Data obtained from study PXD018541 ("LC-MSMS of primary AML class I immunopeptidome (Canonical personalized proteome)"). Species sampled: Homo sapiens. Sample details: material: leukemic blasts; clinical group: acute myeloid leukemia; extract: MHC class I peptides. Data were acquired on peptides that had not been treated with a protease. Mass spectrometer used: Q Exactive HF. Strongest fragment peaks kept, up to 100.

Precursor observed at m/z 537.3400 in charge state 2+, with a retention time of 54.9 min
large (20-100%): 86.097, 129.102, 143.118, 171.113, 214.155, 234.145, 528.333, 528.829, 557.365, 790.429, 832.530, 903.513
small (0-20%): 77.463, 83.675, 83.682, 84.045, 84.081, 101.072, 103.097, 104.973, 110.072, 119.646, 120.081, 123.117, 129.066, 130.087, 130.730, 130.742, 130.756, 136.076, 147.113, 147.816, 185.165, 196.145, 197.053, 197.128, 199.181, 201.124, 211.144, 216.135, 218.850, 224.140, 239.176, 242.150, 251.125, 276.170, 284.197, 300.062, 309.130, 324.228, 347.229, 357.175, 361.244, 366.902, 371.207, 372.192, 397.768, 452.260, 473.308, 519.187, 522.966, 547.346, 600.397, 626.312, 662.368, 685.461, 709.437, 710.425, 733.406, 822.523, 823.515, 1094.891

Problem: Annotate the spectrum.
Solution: {"y1 +K": 147.113, "y2 +S": 234.145, "y3 +I": 347.229, "y5 +PI": 557.365, "y6 +K": 685.461, "y7 +F": 832.530, "y8(2+) +I": 473.308, "b2 +QI": 242.150, "y1-H2O": 129.102, "y1-NH3": 130.087, "y2-H2O": 216.135, "b2-H2O": 224.140, "b3-H2O": 371.207, "b3-NH3": 372.192, "b6-H2O": 709.437, "b6-NH3": 710.425, "b7-H2O": 822.523, "b7-NH3": 823.515, "a1": 101.072, "a2": 214.155, "p-H2O(2+)": 528.333, "p-NH3(2+)": 528.829, "int. IS": 201.124, "int. PI": 211.144, "int. FK": 276.170, "int. PII": 324.228, "imm Q-NH3": 84.045, "imm K-NH3": 84.081, "imm L/I": 86.097, "imm F": 120.081}

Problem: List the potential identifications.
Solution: QIFKPIISK - 99%
Probably mixed in: AVIGADSVTLK/2 at m/z 537.31, with b2 171.113, b3 284.197, y3 361.244, y5 547.346, y6 662.368, y7 733.406, y8 790.429, y9 903.513